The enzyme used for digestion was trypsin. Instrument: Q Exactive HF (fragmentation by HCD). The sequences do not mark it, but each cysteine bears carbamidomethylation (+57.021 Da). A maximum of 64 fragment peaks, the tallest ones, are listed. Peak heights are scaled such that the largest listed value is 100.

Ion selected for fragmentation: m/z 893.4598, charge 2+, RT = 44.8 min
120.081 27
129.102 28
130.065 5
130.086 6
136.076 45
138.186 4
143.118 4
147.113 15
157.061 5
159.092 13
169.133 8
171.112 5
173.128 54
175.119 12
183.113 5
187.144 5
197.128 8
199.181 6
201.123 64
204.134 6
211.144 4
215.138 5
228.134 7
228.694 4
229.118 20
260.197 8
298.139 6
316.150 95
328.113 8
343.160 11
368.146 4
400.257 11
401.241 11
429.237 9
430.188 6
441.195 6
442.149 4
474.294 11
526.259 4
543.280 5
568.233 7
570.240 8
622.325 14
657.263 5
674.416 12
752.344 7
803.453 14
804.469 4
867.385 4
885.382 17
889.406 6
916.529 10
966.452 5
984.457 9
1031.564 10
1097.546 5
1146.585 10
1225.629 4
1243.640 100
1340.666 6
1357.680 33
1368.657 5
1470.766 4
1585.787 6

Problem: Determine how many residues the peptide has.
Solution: 16 residues.

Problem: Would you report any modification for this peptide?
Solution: No reportable modification.

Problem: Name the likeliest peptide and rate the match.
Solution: SIDINPDDIESIDVLK
Certainty: near certain
Lower-ranked matches: n/a

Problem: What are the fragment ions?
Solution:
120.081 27 ?
129.102 28 y1-H2O
130.065 5 ?
130.086 6 y1-NH3
136.076 45 ?
138.186 4 ?
143.118 4 ?
147.113 15 y1
157.061 5 ?
159.092 13 ?
169.133 8 ?
171.112 5 ?
173.128 54 a2
175.119 12 ?
183.113 5 b2-H2O
187.144 5 ?
197.128 8 ?
199.181 6 ?
201.123 64 b2
204.134 6 ?
211.144 4 ?
215.138 5 ?
228.134 7 internal IN
228.694 4 ?
229.118 20 internal ID
260.197 8 y2
298.139 6 b3-H2O
316.150 95 b3
328.113 8 internal PDD
343.160 11 internal DIN
368.146 4 ?
400.257 11 ?
401.241 11 a4
429.237 9 b4
430.188 6 ?
441.195 6 internal PDDI
442.149 4 ?
474.294 11 y4
526.259 4 b5-NH3
543.280 5 b5
568.233 7 ?
570.240 8 internal PDDIE
622.325 14 y11++
657.263 5 ?
674.416 12 y6
752.344 7 ?
803.453 14 y7
804.469 4 ?
867.385 4 ?
885.382 17 ?
889.406 6 ?
916.529 10 y8
966.452 5 b9-NH3
984.457 9 ?
1031.564 10 y9
1097.546 5 ?
1146.585 10 y10
1225.629 4 y11-H2O
1243.640 100 y11
1340.666 6 y12-NH3
1357.680 33 y12
1368.657 5 ?
1470.766 4 y13
1585.787 6 y14